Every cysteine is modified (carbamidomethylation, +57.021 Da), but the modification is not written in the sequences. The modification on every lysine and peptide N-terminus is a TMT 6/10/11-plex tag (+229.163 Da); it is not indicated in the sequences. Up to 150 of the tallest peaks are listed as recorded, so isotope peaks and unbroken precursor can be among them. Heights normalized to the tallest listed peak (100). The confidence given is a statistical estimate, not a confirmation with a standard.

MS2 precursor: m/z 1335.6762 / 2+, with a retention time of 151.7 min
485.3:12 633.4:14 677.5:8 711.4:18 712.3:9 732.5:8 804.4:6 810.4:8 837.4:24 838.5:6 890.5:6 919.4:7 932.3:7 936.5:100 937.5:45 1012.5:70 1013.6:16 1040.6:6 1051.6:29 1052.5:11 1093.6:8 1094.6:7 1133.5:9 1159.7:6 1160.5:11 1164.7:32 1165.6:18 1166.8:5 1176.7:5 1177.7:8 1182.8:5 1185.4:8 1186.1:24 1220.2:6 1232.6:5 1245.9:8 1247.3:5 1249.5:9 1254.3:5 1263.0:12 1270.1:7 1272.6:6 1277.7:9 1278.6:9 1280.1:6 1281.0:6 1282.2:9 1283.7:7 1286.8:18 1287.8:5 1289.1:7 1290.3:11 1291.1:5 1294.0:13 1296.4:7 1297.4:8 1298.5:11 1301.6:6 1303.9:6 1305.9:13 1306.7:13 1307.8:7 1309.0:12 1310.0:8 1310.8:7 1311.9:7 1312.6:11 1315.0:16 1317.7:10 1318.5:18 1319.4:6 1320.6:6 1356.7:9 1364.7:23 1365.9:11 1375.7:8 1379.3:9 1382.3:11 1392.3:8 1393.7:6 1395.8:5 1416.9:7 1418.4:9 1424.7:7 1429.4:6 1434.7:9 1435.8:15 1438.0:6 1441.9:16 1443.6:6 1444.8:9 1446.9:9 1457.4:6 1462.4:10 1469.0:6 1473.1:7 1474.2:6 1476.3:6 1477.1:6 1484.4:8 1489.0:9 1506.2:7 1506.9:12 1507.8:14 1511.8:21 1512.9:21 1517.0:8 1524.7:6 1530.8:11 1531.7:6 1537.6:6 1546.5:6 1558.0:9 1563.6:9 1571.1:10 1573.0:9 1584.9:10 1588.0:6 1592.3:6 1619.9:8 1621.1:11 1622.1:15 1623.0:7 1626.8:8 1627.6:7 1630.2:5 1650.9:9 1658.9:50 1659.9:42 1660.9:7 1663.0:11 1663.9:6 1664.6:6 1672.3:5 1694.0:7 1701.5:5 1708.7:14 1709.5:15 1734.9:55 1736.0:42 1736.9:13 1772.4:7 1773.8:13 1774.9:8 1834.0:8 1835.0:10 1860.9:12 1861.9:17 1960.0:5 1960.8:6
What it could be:
1. APSPEVSDFFSILDVCLQNFR: 99%
Modifications: only the fixed ones | Monoisotopic mass: 2669.3362 Da | Bond coverage: 13 of 20 | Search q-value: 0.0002 | Protein match: Dedicator of cytokinesis protein 10 (DOCK10, Q96BY6) | Protein positions: 1360-1380 | Measured neutral mass: 2669.338 Da
Fragment matches: 677.5 y5+, 837.4 y6+, 936.5 y7+, 1051.6 y8+, 1164.7 y9+, 1277.7 y10+, 1364.7 y11+, 1511.8 y12+, 1658.9 y13+, 1773.8 y14+, 1860.9 y15+, 1960.0 y16+, 1093.6 y18++, 485.3 b3+, 711.4 b5+, 810.4 b6+, 1012.5 b8+, 1159.7 b9+, 1393.7 b11+, 1506.9 b12+, 1619.9 b13+, 1734.9 b14+, 1834.0 b15+, 919.4 y7-NH3+, 1375.7 b11-H2O+, 1278.6 a10+, 712.3 b5+ M+1, 838.5 y6+ M+1, 937.5 y7+ M+1, 1013.6 b8+ M+1, 1052.5 y8+ M+1, 1165.6 y9+ M+1, 1365.9 y11+ M+1, 1507.8 b12+ M+1, 1512.9 y12+ M+1, 1659.9 y13+ M+1, 1736.0 b14+ M+1, 1774.9 y14+ M+1, 1835.0 b15+ M+1, 1861.9 y15+ M+1, 1960.8 y16+ M+1

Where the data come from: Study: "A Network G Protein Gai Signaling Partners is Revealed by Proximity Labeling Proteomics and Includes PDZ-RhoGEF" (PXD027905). Sample species: Homo sapiens. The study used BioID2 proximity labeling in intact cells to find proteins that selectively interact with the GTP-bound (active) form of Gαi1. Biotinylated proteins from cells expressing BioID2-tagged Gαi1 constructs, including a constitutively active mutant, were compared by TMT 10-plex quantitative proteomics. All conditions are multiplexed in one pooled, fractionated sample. Enzyme: trypsin. Run on Orbitrap Fusion, fragmented with CID. MS2 resolution: low (0.5 m/z tolerance).